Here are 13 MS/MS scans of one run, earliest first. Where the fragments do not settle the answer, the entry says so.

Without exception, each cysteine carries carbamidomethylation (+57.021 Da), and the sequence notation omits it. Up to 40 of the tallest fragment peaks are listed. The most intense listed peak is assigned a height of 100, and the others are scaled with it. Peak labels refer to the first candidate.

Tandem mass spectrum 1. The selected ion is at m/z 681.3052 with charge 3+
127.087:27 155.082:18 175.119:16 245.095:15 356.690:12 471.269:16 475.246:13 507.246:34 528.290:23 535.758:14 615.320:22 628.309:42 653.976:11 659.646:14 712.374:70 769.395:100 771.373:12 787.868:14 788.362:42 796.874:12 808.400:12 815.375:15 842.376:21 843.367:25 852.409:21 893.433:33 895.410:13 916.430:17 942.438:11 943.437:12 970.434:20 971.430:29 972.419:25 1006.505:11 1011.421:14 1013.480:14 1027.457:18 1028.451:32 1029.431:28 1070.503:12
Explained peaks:
| m/z | ion |
|---|---|
| 175.12 | y1 |
| 471.27 | y5 |
| 528.29 | y6 |
| 615.32 | y7 |
| 712.37 | y8 |
| 356.69 | y8++ |
| 769.40 | y9 |
| 916.43 | y10 |
| 1013.48 | y11 |
| 507.25 | y11++ |
| 1070.50 | y12 |
| 535.76 | y12++ |
| 843.37 | b9 |
| 1029.43 | b11 |
| 475.25 | y11-CH4SO++ |
| 1006.51 | y12-CH4SO |
| 1011.42 | b11-H2O |
| 127.09 | GP-CO internal |
| 155.08 | GP internal |
| 245.10 | PM[+15.9949] internal |
Matches:
  Q[+0.9840]GDRGEAGAQ[+0.9840]GPM[+15.9949]GPSGPAGAR (55%)
  Q[+0.9840]GDRGEAGAQ[+0.9840]GP[+15.9949]MGPSGPAGAR (20%)
  something else (25%)
These differ only in where the modification sits.

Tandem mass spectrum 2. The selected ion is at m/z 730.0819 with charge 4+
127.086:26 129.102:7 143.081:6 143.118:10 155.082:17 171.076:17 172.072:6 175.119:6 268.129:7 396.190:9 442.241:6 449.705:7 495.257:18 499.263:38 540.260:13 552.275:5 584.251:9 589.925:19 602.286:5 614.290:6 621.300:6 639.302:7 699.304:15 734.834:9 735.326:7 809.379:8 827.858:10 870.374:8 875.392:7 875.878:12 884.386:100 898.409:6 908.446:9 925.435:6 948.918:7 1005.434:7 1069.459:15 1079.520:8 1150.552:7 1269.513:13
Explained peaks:
| m/z | ion |
|---|---|
| 175.12 | y1 |
| 442.24 | y4 |
| 499.26 | y5 |
| 614.29 | y6 |
| 898.41 | y9 |
| 449.71 | y9++ |
| 1069.46 | y11 |
| 699.30 | y14++ |
| 734.83 | y15++ |
| 827.86 | y17++ |
| 884.39 | y18++ |
| 589.93 | y18+++ |
| 1005.43 | y21++ |
| 155.08 | b2 |
| 268.13 | b3 |
| 396.19 | b5 |
| 495.26 | b6 |
| 552.28 | b7 |
| 639.30 | b8 |
| 809.38 | b10 |
| 908.45 | b11 |
| 1079.52 | b13 |
| 1150.55 | b14 |
| 875.39 | y18-H2O++ |
| 875.88 | y18-NH3++ |
| 621.30 | b8-H2O |
| 127.09 | a2 |
| 143.08 | P[+15.9949]G-CO internal |
| 171.08 | P[+15.9949]G internal |
| 172.07 | NG internal |
Matches:
  GPP[+15.9949]GAVGSP[+15.9949]GVNGAP[+15.9949]GEAGRDGNP[+15.9949]GNDGPP[+15.9949]GR (65%)
  something else (35%)

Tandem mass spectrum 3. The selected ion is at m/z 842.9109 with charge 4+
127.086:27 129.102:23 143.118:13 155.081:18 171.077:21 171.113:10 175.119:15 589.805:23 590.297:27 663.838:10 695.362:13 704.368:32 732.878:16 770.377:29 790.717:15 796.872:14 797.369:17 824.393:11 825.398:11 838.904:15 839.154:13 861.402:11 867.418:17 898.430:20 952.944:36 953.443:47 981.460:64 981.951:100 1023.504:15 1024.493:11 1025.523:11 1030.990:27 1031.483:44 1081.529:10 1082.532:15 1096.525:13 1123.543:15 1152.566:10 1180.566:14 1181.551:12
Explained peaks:
| m/z | ion |
|---|---|
| 175.12 | y1 |
| 589.81 | y12++ |
| 796.87 | y16++ |
| 952.94 | y20++ |
| 981.46 | y21++ |
| 1030.99 | y22++ |
| 171.11 | b2 |
| 770.38 | b8 |
| 898.43 | b10 |
| 1123.54 | b12 |
| 1180.57 | b13 |
| 704.37 | b15++ |
| 732.88 | b16++ |
| 695.36 | b15-H2O++ |
| 143.12 | a2 |
| 1152.57 | a13 |
| 127.09 | GP-CO internal |
| 155.08 | GP internal |
| 171.08 | P[+15.9949]G internal |
| 797.37 | y16++ 13C |
| 953.44 | y20++ 13C |
| 1031.48 | y22++ 13C |
Matches:
  GLTGRP[+15.9949]GDAGPQGKVGPSGAP[+15.9949]GEDGRP[+15.9949]GPP[+15.9949]GPQGAR (30%)
  something else (70%)

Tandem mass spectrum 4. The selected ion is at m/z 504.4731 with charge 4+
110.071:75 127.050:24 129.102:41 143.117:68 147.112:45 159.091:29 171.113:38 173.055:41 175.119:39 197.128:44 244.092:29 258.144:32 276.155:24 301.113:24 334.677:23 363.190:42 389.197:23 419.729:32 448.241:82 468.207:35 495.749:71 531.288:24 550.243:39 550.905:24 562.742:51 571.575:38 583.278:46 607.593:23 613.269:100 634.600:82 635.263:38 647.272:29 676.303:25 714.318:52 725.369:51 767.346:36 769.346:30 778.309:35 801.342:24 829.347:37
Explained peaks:
| m/z | ion |
|---|---|
| 175.12 | y1 |
| 647.27 | y5 |
| 778.31 | y6 |
| 801.34 | y12++ |
| 634.60 | y15+++ |
| 171.11 | b2 |
| 389.20 | y3-CH4SO |
| 583.28 | y5-CH4SO |
| 714.32 | y6-CH4SO |
| 829.35 | y7-CH4SO |
| 769.35 | y12-CH4SO++ |
| 143.12 | a2 |
| 258.14 | a3 |
| 301.11 | GDQ internal |
| 110.07 | imm H |
| 159.09 | imm W |
Matches:
  IGDQWDK[+14.0157]QHDMGHM[+15.9949]MR (20%)
  IGDQWDK[+14.0157]QHDMGHMM[+15.9949]R (15%)
  something else (65%)
These differ only in where the modification sits.

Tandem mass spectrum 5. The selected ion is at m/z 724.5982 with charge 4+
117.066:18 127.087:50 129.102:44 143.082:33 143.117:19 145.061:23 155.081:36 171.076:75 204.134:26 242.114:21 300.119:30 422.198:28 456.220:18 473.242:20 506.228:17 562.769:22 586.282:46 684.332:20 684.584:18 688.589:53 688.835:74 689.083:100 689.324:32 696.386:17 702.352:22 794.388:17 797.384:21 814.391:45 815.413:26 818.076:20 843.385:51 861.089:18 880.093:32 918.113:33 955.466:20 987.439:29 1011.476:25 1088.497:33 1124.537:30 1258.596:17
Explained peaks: no ion series assigned
Matches: no reliable match

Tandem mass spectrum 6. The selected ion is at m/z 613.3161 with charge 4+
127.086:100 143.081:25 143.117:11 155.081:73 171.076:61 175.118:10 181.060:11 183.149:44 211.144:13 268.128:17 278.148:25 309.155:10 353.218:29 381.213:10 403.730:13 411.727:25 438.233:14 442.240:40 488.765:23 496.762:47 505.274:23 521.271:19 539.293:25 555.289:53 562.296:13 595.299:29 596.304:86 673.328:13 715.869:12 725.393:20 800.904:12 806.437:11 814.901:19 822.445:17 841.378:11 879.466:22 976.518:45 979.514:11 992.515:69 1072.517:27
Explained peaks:
| m/z | ion |
|---|---|
| 175.12 | y1 |
| 442.24 | y4 |
| 555.29 | y5 |
| 278.15 | y5++ |
| 725.39 | y7 |
| 822.45 | y8 |
| 411.73 | y8++ |
| 879.47 | y9 |
| 992.52 | y10 |
| 496.76 | y10++ |
| 155.08 | b2 |
| 309.16 | b4 |
| 505.27 | b6 |
| 562.30 | b7 |
| 673.33 | b16++ |
| 814.90 | b19++ |
| 127.09 | a2 |
| 143.08 | P[+15.9949]G-CO internal |
| 171.08 | P[+15.9949]G internal |
| 183.15 | PI-CO internal |
| 211.14 | PI internal |
| 268.13 | P[+15.9949]GP internal |
| 381.21 | IP[+15.9949]GP internal |
| 438.23 | PVGPS internal |
Matches:
  GPPGPVGPSGKDGANGIP[+15.9949]GPIGP[+15.9949]P[+15.9949]GPR (30%)
  GPPGPVGPSGKDGANGIP[+15.9949]GP[+15.9949]IGPP[+15.9949]GPR (5%)
  something else (65%)
These differ only in where the modification sits.

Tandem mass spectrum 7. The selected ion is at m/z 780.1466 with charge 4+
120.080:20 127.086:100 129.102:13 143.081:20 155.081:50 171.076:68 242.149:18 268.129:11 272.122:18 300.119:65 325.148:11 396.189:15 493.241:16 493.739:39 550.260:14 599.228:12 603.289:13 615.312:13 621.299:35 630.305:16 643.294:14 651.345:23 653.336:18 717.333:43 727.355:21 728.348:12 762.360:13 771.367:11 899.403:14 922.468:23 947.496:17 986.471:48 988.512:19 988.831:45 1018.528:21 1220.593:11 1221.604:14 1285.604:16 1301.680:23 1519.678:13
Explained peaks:
| m/z | ion |
|---|---|
| 615.31 | y6 |
| 947.50 | y9 |
| 1018.53 | y10 |
| 1301.68 | y13 |
| 651.35 | y13++ |
| 155.08 | b2 |
| 268.13 | b3 |
| 325.15 | b4 |
| 550.26 | b6 |
| 129.10 | y1-H2O |
| 127.09 | a2 |
| 242.15 | GIA internal |
| 300.12 | GEP[+15.9949] internal |
| 396.19 | P[+15.9949]GPQ internal |
| 493.24 | PP[+15.9949]GPQ internal |
| 120.08 | imm F |
Matches:
  GPP[+15.9949]GPQGATGPLGP[+15.9949]KGQTGEP[+15.9949]GIAGFKGEQGPK (15%)
  GPP[+15.9949]GPQGATGP[+15.9949]LGPKGQTGEP[+15.9949]GIAGFKGEQGPK (15%)
  something else (70%)
These differ only in where the modification sits.

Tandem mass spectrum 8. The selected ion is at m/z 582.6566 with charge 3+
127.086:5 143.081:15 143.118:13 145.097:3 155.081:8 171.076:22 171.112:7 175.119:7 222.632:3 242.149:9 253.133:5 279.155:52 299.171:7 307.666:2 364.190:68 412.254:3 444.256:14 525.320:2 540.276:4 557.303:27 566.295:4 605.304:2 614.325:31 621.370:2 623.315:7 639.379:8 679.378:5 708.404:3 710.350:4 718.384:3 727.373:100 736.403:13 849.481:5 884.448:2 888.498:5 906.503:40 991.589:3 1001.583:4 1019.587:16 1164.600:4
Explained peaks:
| m/z | ion |
|---|---|
| 175.12 | y1 |
| 444.26 | y4 |
| 222.63 | y4++ |
| 557.30 | y5 |
| 279.16 | y5++ |
| 614.33 | y6 |
| 307.67 | y6++ |
| 727.37 | y7 |
| 364.19 | y7++ |
| 1164.60 | y12 |
| 171.11 | b2 |
| 639.38 | b7 |
| 849.48 | b9 |
| 906.50 | b10 |
| 1019.59 | b11 |
| 540.28 | y5-NH3 |
| 710.35 | y7-NH3 |
| 621.37 | b7-H2O |
| 888.50 | b10-H2O |
| 1001.58 | b11-H2O |
| 143.12 | a2 |
| 991.59 | a11 |
| 127.09 | GP-CO internal |
| 143.08 | GP[+15.9949]-CO internal |
| 155.08 | GP internal |
| 171.08 | GP[+15.9949] internal |
| 242.15 | P[+15.9949]K internal |
| 299.17 | GP[+15.9949]K internal |
| 412.25 | LGP[+15.9949]K internal |
| 566.30 | P[+15.9949]KGPP[+15.9949]G internal |
Matches:
  GLLGP[+15.9949]KGPP[+15.9949]GIP[+15.9949]GP[+15.9949]P[+15.9949]GVR (70%)
  something else (30%)

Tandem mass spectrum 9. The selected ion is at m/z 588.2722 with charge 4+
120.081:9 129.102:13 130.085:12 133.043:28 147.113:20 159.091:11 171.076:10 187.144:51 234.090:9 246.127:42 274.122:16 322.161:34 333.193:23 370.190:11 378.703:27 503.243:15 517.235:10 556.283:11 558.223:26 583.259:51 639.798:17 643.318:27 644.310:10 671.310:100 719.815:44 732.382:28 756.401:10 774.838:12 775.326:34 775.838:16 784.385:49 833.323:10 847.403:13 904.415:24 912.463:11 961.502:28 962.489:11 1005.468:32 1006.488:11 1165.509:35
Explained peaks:
| m/z | ion |
|---|---|
| 147.11 | y1 |
| 333.19 | y2 |
| 732.38 | y6 |
| 847.40 | y7 |
| 904.42 | y8 |
| 1005.47 | y9 |
| 503.24 | y9++ |
| 1165.51 | y10 |
| 583.26 | y10++ |
| 639.80 | y11++ |
| 719.82 | y12++ |
| 558.22 | b5 |
| 671.31 | b6 |
| 784.39 | b7 |
| 912.46 | b8 |
| 129.10 | y1-H2O |
| 130.09 | y1-NH3 |
| 774.84 | y13-H2O++ |
| 775.33 | y13-NH3++ |
| 643.32 | a6 |
| 756.40 | a7 |
| 246.13 | CI-CO internal |
| 274.12 | CI internal |
| 133.04 | imm C(cam) |
| 159.09 | imm W |
Matches:
  DNRGN[+0.9840]LLQCICTGN[+0.9840]GRGEWK (50%)
  DN[+0.9840]RGNLLQCICTGN[+0.9840]GRGEWK (45%)
These differ only in where the modification sits.

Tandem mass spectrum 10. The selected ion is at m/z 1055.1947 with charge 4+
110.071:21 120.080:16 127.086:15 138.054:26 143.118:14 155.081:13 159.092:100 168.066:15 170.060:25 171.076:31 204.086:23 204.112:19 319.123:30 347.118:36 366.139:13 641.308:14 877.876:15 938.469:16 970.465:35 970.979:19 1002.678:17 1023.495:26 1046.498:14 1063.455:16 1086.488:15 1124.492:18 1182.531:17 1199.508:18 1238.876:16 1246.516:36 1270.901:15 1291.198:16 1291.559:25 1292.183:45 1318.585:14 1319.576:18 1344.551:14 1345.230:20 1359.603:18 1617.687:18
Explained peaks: no ion series assigned
Matches: unassigned

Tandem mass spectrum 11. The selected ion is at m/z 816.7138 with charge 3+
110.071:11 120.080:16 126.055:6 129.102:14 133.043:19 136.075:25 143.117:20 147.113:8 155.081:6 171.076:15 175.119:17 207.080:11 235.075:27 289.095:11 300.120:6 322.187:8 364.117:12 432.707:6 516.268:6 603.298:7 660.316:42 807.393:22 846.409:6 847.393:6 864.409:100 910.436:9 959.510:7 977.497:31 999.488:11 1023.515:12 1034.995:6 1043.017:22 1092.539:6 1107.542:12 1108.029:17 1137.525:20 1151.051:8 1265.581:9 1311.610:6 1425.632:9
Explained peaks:
| m/z | ion |
|---|---|
| 175.12 | y1 |
| 322.19 | y2 |
| 516.27 | y4 |
| 603.30 | y5 |
| 660.32 | y6 |
| 807.39 | y7 |
| 864.41 | y8 |
| 432.71 | y8++ |
| 977.50 | y9 |
| 1137.53 | y10 |
| 1265.58 | y11 |
| 1425.63 | y12 |
| 999.49 | y17++ |
| 1043.02 | y18++ |
| 1107.54 | y19++ |
| 1151.05 | y20++ |
| 235.08 | b2 |
| 364.12 | b3 |
| 910.44 | b8 |
| 1023.52 | b9 |
| 1311.61 | b11 |
| 846.41 | y8-H2O |
| 847.39 | y8-NH3 |
| 171.08 | b2-CH4SO |
| 300.12 | b3-CH4SO |
| 207.08 | a2 |
| 289.10 | CQ internal |
| 110.07 | imm H |
| 120.08 | imm F |
| 133.04 | imm C(cam) |
Matches:
  M[+15.9949]SESGFK[+14.0157]LLCQCLGFGSGHFR (85%)
  something else (15%)
Share of listed intensity explained: 81%

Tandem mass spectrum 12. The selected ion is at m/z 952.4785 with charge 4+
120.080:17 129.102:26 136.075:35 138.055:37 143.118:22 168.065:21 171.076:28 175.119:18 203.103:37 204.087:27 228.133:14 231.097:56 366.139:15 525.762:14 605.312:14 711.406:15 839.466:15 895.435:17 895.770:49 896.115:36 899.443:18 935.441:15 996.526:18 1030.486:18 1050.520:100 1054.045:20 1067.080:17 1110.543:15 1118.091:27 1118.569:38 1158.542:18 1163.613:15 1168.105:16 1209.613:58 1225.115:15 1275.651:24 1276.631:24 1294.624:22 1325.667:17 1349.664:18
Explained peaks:
| m/z | ion |
|---|---|
| 175.12 | y1 |
| 1050.52 | y10 |
| 525.76 | y10++ |
| 1163.61 | y11 |
| 1349.66 | y12 |
| 839.47 | y15++ |
| 996.53 | y18++ |
| 1054.05 | y19++ |
| 1118.09 | y20++ |
| 1225.12 | y22++ |
| 1275.65 | y23++ |
| 231.10 | b2 |
| 899.44 | b8 |
| 1030.49 | b9 |
| 1158.54 | b10 |
| 935.44 | y9-H2O |
| 203.10 | a2 |
| 228.13 | QV internal |
| 136.08 | imm Y |
Matches:
  TEIDKPSQMQVTDVQDNSISVK[+14.0157]WLPSSSPVTGYR (35%)
  something else (65%)

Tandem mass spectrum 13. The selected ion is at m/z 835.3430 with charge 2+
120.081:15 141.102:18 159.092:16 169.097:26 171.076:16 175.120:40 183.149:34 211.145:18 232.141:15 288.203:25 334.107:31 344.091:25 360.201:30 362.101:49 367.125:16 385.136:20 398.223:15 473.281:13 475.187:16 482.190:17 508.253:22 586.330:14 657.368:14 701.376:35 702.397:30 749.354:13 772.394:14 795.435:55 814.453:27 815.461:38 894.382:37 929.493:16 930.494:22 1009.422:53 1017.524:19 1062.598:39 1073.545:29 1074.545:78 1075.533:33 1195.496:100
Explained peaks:
| m/z | ion |
|---|---|
| 175.12 | y1 |
| 232.14 | y2 |
| 360.20 | y4 |
| 473.28 | y5 |
| 894.38 | y8 |
| 1009.42 | y9 |
| 1195.50 | y10 |
| 362.10 | b3 |
| 475.19 | b4 |
| 344.09 | b3-H2O |
| 334.11 | a3 |
| 159.09 | imm W |
Matches:
  [+27.9949]-DSMIWDCTCIGAGR (75%)
  something else (25%)

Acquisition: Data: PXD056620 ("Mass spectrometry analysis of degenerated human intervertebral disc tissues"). This one is from Homo sapiens. Sample details: material: intervertebral disc; clinical group: degenerative disc disease. The peptides come from proteins digested with trypsin. Fragmentation was carried out by HCD, with Q Exactive HF as the instrument.